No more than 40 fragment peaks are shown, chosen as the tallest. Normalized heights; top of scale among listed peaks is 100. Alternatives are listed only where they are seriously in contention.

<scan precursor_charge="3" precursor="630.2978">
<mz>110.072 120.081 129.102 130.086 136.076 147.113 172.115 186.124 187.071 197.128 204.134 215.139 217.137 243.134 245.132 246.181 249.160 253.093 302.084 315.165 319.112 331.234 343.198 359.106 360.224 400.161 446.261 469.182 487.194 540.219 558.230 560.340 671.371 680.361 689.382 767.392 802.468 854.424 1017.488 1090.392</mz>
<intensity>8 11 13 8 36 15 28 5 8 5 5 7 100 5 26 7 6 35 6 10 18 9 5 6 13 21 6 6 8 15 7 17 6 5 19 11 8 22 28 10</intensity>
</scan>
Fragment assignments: imm F (120.081); y(1)-18 (129.102); y(1)-17 (130.086); imm Y (136.076); y(1) (147.113); y(2)-18 (186.124); y(2) (204.134)
Rank 1: KN[Deamidated]TPFGQM[Oxidation]PYIEFDGK
Confidence: less likely
Alternative assignments: DRADDELSSDDELPALK - less likely
More than one peptide fits the precursor and some of the fragments.

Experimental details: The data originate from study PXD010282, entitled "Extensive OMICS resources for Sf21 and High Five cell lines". Species in the dataset: Spodoptera frugiperda and Trichoplusia ni. The sample: strain: Sf21; material: cells; extract: tryptic peptides, high pH reversed-phase prefractionated; method: MaxQuant Andromeda peak list, HCD FTMS. Proteolysis: trypsin. Fragment m/z values are singly charged equivalents where a charge could be assigned, and as recorded otherwise.